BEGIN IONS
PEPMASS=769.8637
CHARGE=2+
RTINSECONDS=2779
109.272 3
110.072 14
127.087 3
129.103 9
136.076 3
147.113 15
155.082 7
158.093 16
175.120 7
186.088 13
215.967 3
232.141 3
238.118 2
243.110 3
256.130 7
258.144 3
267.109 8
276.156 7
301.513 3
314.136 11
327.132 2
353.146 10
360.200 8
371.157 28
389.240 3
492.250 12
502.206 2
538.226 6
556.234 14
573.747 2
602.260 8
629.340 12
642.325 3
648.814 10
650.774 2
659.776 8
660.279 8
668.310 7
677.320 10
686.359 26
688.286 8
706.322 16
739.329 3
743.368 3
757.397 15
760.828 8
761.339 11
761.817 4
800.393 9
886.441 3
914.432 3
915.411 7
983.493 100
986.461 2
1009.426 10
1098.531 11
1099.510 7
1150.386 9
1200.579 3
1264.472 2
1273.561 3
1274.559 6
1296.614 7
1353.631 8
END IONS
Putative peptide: (cam)-GAGPTDPEAGPTAGAGR
Assignment confidence: 0.70
Alternatives: anything else, probability 0.30
Precursor neutral mass: 1537.713 Da
Assignments: 175.120 is y1 +R; 232.141 is y2 +G; 360.200 is y4 +GA; 629.340 is y7 +PTA; 686.359 is y8 +G; 757.397 is y9 +A; 886.441 is y10 +E; 983.493 is y11 +P; 492.250 is y11++; 1098.531 is y12 +D; 1296.614 is y14 +PT; 648.814 is y14++; 1353.631 is y15 +G; 677.320 is y15++; 186.088 is b2 +(cam)-GA; 243.110 is b3 +G; 556.234 is b6 +PTD; 538.226 is b6-H2O; 158.093 is a2; 127.087 is int GP-CO; 155.082 is int GP; 238.118 is int GPT-H2O; 256.130 is int GPT; 314.136 is int PTD; 371.157 is int GPTD

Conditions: Recorded for this sample: organism: Gallus gallus; fraction: high-pH fraction 7. Protease: trypsin. Spectra were acquired by HCD fragmentation; the instrument was Q Exactive.